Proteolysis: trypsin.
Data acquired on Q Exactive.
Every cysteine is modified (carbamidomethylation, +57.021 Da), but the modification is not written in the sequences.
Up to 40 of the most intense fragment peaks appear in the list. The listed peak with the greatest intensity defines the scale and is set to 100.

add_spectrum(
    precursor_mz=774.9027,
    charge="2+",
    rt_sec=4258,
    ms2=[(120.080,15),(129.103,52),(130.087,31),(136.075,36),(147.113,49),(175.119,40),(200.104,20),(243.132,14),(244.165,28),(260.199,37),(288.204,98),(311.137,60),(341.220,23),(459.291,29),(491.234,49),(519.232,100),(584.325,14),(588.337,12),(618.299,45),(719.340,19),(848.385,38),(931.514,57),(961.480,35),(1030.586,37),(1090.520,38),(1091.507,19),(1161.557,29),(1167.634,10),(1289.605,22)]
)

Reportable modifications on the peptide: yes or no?
Yes - cyclisation to pyroglutamate on the N-terminus.

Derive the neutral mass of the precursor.
1547.791 Da, which is the difference m/z − 1.00728 multiplied by 2.

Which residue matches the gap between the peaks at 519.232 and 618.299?
The gap comes to 99.067. The residue that fits is valine (V), residue mass 99.068.

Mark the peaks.
y1 +K 147.113, y2 +L 260.199, y4 +AQ 459.291, y5 +E 588.337, y8 +TEL 931.514, y9 +V 1030.586, y10 +H 1167.634, y10²⁺ 584.325, b3 +[-17.0265]-QAQ 311.137, b5 +AH 519.232, b6 +V 618.299, b7 +T 719.340, b8 +E 848.385, b9 +L 961.480, b10 +E 1090.520, b11 +A 1161.557, b12 +Q 1289.605, y1-H2O 129.103, y1-NH3 130.087, int AQ 200.104

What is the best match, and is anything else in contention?
[-17.0265]-QAQAHVTELEAQLK (prob. 99%)

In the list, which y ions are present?
y1, y2, y4, y5, y8, y9 and y10.